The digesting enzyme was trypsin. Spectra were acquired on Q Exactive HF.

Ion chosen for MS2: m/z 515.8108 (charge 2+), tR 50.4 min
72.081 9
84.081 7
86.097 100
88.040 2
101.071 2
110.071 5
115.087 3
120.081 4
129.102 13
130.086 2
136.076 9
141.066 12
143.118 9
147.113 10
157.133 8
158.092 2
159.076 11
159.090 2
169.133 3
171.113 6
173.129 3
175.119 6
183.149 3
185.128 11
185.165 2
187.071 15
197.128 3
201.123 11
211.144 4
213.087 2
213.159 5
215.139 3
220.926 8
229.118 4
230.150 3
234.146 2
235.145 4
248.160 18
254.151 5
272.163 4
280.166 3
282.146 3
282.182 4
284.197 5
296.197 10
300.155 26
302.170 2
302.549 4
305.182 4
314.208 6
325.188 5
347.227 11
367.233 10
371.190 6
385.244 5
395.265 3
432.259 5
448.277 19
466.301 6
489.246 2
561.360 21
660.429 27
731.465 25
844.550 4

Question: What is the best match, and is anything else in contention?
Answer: ADLAVITVTK, high

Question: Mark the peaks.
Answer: [(72.08, "imm. V"), (84.08, "imm. K-NH3"), (86.10, "imm. L/I"), (88.04, "imm. D"), (129.10, "y1-H2O"), (130.09, "y1-NH3"), (143.12, "int AV-CO"), (147.11, "y1"), (157.13, "int LA-CO"), (159.08, "a2"), (171.11, "int AV"), (173.13, "int TV-CO"), (185.13, "int LA"), (185.17, "int VI-CO"), (187.07, "b2"), (197.13, "int IT-H2O"), (201.12, "int TV"), (213.16, "int VI"), (215.14, "int IT"), (229.12, "int DL"), (230.15, "y2-H2O"), (248.16, "y2"), (272.16, "a3"), (282.15, "b3-H2O"), (284.20, "int LAV"), (296.20, "int VIT-H2O"), (300.16, "b3"), (302.17, "int TVT"), (314.21, "int VIT"), (347.23, "y3"), (371.19, "b4"), (385.24, "int AVIT"), (448.28, "y4"), (561.36, "y5"), (660.43, "y6"), (731.47, "y7"), (844.55, "y8")]

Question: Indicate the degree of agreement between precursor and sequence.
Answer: The deviation from the calculated m/z of 515.8108 is 0.0 ppm.